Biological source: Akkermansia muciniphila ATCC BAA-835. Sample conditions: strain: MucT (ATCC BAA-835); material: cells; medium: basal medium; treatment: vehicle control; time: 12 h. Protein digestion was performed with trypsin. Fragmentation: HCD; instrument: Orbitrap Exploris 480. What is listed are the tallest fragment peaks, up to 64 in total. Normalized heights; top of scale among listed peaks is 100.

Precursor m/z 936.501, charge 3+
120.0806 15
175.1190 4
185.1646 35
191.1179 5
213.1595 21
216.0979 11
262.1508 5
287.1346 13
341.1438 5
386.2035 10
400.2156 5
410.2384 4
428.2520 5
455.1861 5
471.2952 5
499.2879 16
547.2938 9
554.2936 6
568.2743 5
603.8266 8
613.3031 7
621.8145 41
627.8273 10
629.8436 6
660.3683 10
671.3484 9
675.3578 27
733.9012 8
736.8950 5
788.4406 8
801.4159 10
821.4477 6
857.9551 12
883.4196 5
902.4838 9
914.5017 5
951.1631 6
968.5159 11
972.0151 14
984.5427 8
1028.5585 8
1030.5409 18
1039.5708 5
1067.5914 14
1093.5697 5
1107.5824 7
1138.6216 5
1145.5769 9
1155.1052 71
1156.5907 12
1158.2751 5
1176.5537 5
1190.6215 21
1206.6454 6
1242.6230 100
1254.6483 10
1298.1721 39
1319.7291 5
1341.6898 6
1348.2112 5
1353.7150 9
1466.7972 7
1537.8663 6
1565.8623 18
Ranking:
1. IVSQAPEDRPILFVPDQNLGAWVSR, confident, 99%
Modified residues: none
Chemical formula: C127H199N35O37
Calculated mass: 2806.4766 Da
Share of listed intensity explained: 78%
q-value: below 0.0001
Source protein: Quinolinate synthase (Amuc_2150, B2UPT0)
Protein positions: 137-161
Neutral mass: 2806.481 Da
Order not fixed by the main ion series: I1-V2, P6-D8, R9-P10, G20-A21, W22-V23
Ion assignments: [(175.1190, "y1"), (262.1508, "y2"), (547.2938, "y4"), (675.3578, "y6"), (788.4406, "y7"), (902.4838, "y8"), (1030.5409, "y9"), (1145.5769, "y10"), (1242.6230, "y11"), (621.8145, "y11^2"), (1341.6898, "y12"), (671.3484, "y12^2"), (984.5427, "y17^2"), (1155.1052, "y20^2"), (1190.6215, "y21^2"), (1254.6483, "y22^2"), (1298.1721, "y23^2"), (213.1595, "b2"), (428.2520, "b4"), (499.2879, "b5"), (1093.5697, "b10"), (1206.6454, "b11"), (603.8266, "b11^2"), (1319.7291, "b12"), (660.3683, "b12^2"), (1466.7972, "b13"), (733.9012, "b13^2"), (1565.8623, "b14"), (613.3031, "y11-NH3^2"), (410.2384, "b4-H2O"), (185.1646, "a2"), (471.2952, "a5"), (1537.8663, "a14"), (216.0979, "internal SQ"), (287.1346, "internal SQA"), (341.1438, "internal PDQ"), (386.2035, "internal VSQA"), (455.1861, "internal PDQN"), (568.2743, "internal PDQNL"), (120.0806, "imm F")]